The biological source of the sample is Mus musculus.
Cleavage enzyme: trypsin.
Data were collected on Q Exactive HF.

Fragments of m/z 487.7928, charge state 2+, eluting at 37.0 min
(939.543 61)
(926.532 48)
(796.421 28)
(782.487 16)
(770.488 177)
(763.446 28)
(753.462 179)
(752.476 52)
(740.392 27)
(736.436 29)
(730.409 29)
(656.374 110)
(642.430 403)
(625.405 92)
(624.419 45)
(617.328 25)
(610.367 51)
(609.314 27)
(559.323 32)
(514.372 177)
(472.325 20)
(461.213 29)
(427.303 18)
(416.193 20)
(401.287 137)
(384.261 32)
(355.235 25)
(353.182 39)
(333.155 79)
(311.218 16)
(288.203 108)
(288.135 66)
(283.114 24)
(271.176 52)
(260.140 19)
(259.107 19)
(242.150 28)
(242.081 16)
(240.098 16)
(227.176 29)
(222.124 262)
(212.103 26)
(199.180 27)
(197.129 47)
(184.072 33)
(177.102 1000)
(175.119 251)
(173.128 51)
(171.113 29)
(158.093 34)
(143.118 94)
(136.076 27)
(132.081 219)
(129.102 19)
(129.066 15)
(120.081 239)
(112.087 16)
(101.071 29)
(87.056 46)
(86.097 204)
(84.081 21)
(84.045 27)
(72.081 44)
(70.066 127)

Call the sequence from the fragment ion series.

Taking the precursor at m/z 487.7928 with its charge of 2+, we get a neutral mass of 973.571 Da.

Series: y; read from: C-terminus; start: water plus a proton (19.018):
y1 175.119: +156.101 = R
y2 288.203: +113.084 = L/I
y3 401.287: +113.084 = L/I
y4 514.372: +113.085 = L/I
y5 642.430: +128.058 = Q
y6 770.488: +128.058 = Q
Delta (MH+ - last y): 204.09 = F with the terminal +57.02

From a start of one proton (1.007), the b ions read from the N-terminal end:
b 333.155: +332.148 = residues not identified by this step
b 461.213: +128.058 = Q

The matched peptide reads [+57.0215]-FQQLLLR and has a calculated mass of 973.571 Da. The steps do not tell L from I, so the letters chosen there are not shown by the ladders.

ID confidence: highly likely, 85%
Labelled peaks: 84.05 -> imm(Q-NH3), 86.10 -> imm(L/I), 101.07 -> imm(Q), 112.09 -> imm(R-NH3), 120.08 -> imm(F), 158.09 -> y1-NH3, 175.12 -> y1, 177.10 -> a1, 199.18 -> int(LL-CO), 227.18 -> int(LL), 242.15 -> int(QL), 271.18 -> y2-NH3, 288.20 -> y2, 333.16 -> b2, 355.24 -> int(QLL), 384.26 -> y3-NH3, 401.29 -> y3, 461.21 -> b3, 514.37 -> y4, 625.41 -> y5-NH3, 642.43 -> y5, 753.46 -> y6-NH3, 770.49 -> y6